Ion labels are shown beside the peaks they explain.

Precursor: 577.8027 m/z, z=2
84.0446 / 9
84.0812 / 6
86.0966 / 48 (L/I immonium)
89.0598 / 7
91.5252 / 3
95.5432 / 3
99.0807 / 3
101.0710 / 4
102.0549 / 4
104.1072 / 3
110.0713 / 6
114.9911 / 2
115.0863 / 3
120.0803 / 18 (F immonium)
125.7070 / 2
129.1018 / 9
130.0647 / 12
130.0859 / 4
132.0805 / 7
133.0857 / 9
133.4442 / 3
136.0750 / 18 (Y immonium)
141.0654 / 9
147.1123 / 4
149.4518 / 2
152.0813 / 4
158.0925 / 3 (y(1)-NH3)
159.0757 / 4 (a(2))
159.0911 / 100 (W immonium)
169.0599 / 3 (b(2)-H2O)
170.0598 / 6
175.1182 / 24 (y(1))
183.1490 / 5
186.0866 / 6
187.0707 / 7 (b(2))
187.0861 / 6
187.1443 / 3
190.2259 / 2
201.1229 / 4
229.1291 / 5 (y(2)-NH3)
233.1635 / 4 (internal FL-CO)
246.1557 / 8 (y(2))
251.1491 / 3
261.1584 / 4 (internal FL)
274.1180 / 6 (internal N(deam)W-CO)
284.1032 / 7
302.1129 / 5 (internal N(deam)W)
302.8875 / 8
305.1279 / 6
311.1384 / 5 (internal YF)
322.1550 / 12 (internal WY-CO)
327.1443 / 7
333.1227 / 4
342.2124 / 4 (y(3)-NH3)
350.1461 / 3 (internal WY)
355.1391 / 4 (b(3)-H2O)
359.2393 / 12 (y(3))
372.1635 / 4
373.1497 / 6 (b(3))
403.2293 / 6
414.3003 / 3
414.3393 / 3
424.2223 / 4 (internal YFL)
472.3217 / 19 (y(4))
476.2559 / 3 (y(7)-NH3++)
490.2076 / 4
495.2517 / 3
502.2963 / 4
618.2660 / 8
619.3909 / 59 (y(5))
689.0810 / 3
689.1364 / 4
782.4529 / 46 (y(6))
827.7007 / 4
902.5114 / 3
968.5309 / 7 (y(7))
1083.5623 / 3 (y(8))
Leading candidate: AN(deam)WYFLLAR
Match confidence: very high, 99%
PTMs: deamidation on N2
Elemental formula: C57H79N13O13
Bond coverage: 8 of 8
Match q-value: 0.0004
Source protein: Medium-chain specific acyl-CoA dehydrogenase, mitochondrial (Acadm, P45952)
Protein's organism: Mus musculus

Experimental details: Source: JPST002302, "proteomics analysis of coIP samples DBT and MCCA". The sample material stems from Mus musculus. Proteins were subjected to digestion with trypsin. Setup: Q Exactive, HCD.